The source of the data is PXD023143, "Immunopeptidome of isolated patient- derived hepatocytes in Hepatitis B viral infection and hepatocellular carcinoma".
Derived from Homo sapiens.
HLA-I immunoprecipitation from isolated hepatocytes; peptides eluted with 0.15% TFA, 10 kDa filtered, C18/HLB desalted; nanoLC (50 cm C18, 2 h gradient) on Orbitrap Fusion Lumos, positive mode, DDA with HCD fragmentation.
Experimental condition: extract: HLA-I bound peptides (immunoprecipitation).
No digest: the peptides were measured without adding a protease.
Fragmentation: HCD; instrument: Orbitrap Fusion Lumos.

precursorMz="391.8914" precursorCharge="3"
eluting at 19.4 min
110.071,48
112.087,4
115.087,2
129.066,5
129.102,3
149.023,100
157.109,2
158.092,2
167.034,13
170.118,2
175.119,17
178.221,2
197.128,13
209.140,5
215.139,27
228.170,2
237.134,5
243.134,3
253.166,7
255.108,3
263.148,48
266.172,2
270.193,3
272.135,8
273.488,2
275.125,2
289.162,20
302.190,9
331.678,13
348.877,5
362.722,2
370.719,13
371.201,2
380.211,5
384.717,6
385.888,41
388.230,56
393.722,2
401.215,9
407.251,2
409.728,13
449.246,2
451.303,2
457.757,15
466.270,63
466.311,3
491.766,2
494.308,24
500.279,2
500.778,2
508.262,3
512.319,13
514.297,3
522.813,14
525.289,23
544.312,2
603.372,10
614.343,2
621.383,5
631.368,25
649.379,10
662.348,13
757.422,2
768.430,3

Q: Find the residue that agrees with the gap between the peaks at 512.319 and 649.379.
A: Observed difference: 137.060. Matching residue: histidine (H). Residue mass: 137.059.

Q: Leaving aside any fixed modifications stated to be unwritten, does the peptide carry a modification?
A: None.

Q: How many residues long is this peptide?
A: Residues: 9.

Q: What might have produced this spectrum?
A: {"EILRHHVNR": 0.99}

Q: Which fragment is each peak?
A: {"y1": 175.12, "y2": 289.16, "y3": 388.23, "y4": 525.29, "y4(2+)": 263.15, "y5": 662.35, "y5(2+)": 331.68, "y6(2+)": 409.73, "y6(3+)": 273.49, "y7(2+)": 466.27, "y8(2+)": 522.81, "y8(3+)": 348.88, "b2": 243.13, "b4": 512.32, "b5": 649.38, "b6(2+)": 393.72, "b8(2+)": 500.28, "y1-H2O": 157.11, "y1-NH3": 158.09, "y2-NH3": 272.14, "y3-NH3": 371.20, "y4-NH3": 508.26, "y6-NH3(2+)": 401.22, "y7-NH3(2+)": 457.76, "y8-NH3(2+)": 514.30, "b4-H2O": 494.31, "b5-H2O": 631.37, "b6-H2O": 768.43, "b6-H2O(2+)": 384.72, "b8-NH3(2+)": 491.77, "a2": 215.14, "a5": 621.38, "precursor-H2O(3+)": 385.89, "internal-HV-CO": 209.14, "internal-HV": 237.13, "internal-LR": 270.19, "internal-HH": 275.13, "internal-LRH": 407.25, "internal-LRHH": 544.31, "imm(H)": 110.07, "imm(R-NH3)": 112.09}